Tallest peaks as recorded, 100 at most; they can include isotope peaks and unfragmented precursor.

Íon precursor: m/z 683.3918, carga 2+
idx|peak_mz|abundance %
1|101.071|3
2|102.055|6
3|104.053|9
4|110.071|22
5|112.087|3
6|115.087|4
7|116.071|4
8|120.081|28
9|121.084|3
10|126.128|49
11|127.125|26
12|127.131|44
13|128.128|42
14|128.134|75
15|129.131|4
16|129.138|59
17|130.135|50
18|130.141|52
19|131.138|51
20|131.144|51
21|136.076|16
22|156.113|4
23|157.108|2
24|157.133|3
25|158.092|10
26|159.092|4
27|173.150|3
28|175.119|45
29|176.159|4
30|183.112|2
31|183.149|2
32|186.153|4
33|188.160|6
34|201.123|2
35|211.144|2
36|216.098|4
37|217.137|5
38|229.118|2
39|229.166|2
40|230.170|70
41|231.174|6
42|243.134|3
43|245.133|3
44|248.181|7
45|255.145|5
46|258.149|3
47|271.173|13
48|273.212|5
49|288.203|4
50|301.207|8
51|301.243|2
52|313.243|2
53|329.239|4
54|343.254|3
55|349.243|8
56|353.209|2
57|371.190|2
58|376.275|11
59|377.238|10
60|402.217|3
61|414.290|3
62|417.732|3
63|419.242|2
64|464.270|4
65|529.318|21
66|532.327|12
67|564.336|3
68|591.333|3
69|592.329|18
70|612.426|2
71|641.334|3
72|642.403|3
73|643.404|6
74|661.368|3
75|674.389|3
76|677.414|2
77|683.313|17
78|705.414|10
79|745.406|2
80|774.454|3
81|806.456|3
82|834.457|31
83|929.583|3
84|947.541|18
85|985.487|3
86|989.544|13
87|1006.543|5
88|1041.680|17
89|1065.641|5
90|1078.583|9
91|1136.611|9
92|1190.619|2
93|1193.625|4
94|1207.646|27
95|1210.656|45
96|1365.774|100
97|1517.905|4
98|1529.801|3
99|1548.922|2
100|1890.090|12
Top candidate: (tmt)-FSQIELMLR
Estimated confidence: firm
Elemental formula: C59[13C]4H105N14[15N]O16S; Theoretical neutral mass: 1364.7689 Da; Share of listed intensity explained: 73%; Backbone bonds with an ion: 8 of 8; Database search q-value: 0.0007; From protein: Ankyrin repeat domain-containing protein 22 (ANKRD22, Q5VYY1); Protein's organism: Homo sapiens; Precursor neutral mass: 1364.769 Da; Residues whose order the peaks leave open: none
Fragment matches: 101.071 Imm-Q | 102.055 Imm-E | 104.053 Imm-M | 112.087 Imm-R-NH3 | 120.081 Imm-F | 121.084 Imm-F isotope | 126.128 reporter | 127.125 reporter | 127.131 reporter | 128.128 reporter | 128.134 reporter | 129.131 reporter | 129.138 reporter | 130.135 reporter | 130.141 reporter | 131.138 reporter | 131.144 reporter | 157.108 y1-H2O | 158.092 y1-NH3 | 175.119 y1 | 230.170 intact tag | 231.174 intact tag isotope | 271.173 y2-NH3 | 288.203 y2 | 349.243 a1 | 371.190 QIE internal | 377.238 b1 | 402.217 y3-NH3 | 419.242 y3 | 464.270 b2 | 532.327 y4 | 564.336 a3 | 592.329 b3 | 661.368 y5 | 674.389 prec-H2O++ | 677.414 a4 | 705.414 b4 | 774.454 y6 | 806.456 a5 | 834.457 b5 | 947.541 b6 | 989.544 y8 | 1078.583 b7 | 1365.774 prec

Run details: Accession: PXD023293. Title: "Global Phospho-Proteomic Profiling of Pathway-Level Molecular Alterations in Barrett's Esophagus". Organism of origin: Homo sapiens. Recorded for this sample: material: esophageal biopsy; multiplexed: Barrett's esophagus, paired adjacent normal and non-Barrett's control biopsies. The digest was prepared with trypsin. The mass spectrometer used for acquisition was Q Exactive HF-X. Fragment m/z values are singly charged equivalents where a charge could be assigned, and as recorded otherwise.